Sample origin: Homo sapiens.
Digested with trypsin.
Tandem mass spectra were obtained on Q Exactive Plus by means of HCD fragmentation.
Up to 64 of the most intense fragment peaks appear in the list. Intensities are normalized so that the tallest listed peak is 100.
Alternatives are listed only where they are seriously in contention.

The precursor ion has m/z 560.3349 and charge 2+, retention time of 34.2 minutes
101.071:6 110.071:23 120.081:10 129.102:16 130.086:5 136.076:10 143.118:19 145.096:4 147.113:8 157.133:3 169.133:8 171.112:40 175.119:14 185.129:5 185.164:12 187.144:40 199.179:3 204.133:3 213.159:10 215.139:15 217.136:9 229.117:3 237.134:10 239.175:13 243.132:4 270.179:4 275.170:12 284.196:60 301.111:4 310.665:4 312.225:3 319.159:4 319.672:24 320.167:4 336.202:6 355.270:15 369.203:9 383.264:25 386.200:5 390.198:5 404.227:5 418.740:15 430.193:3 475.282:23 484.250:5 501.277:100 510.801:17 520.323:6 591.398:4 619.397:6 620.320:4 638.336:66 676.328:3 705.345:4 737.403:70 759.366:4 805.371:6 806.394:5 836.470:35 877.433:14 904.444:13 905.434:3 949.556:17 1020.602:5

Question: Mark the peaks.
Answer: {"175.119": "y1", "404.227": "y4", "501.277": "y5", "638.336": "y6", "319.672": "y6(2+)", "737.403": "y7", "369.203": "y7(2+)", "836.470": "y8", "418.740": "y8(2+)", "949.556": "y9", "475.282": "y9(2+)", "1020.602": "y10", "510.801": "y10(2+)", "171.112": "b2", "284.196": "b3", "383.264": "b4", "619.397": "b6", "484.250": "y5-NH3", "620.320": "y6-H2O", "310.665": "y6-H2O(2+)", "143.118": "a2", "355.270": "a4", "591.398": "a6", "157.133": "internal AL-CO", "185.129": "internal AL", "185.164": "internal LV-CO", "213.159": "internal LV", "237.134": "internal VH", "312.225": "internal LVV", "336.202": "internal VVH", "110.071": "imm(H)"}

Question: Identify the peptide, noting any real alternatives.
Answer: {"VALVVHPGTAR": "99%"}

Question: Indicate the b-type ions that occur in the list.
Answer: b2, b3, b4 and b6.

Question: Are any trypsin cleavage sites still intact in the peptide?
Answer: None present.